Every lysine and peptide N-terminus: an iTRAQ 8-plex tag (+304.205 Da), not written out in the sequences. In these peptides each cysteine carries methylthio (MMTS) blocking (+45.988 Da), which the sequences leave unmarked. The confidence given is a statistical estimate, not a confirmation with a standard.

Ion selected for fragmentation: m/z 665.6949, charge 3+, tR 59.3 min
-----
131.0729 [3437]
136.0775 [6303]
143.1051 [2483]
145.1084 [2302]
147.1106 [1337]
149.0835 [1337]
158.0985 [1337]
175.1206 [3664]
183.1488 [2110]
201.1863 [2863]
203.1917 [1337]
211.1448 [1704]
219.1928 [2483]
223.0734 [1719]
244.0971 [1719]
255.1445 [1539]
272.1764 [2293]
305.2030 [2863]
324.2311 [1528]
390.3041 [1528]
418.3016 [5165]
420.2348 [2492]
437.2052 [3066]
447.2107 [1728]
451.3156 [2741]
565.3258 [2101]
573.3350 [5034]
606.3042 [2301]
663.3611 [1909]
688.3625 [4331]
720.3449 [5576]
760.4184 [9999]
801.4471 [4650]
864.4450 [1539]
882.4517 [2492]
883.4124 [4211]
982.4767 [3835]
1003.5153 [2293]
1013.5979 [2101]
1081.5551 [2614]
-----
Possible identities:
1. DGENYVVLLDSTLPR - 99%
Modified residues: only the fixed ones
Molecular formula: C81[13C]7H143N22[15N]O29
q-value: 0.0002
Order not shown by the fragments: G2-E3, S11-L13
Peak labels: 136.0775 is imm. Y, 175.1206 is y1, 183.1488 is int. LP-28, 211.1448 is int. LP, 255.1445 is y2-17, 272.1764 is y2, 420.2348 is b1, 573.3350 is y5, 606.3042 is b3, 688.3625 is y6, 720.3449 is b4, 801.4471 is y7, 883.4124 is b5, 982.4767 is b6, 1013.5979 is y9, 1081.5551 is b7

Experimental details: This one is from Homo sapiens. Sample conditions: strain: Calu-3; material: cells. Protease for the digest: trypsin. Instrument | TripleTOF 5600.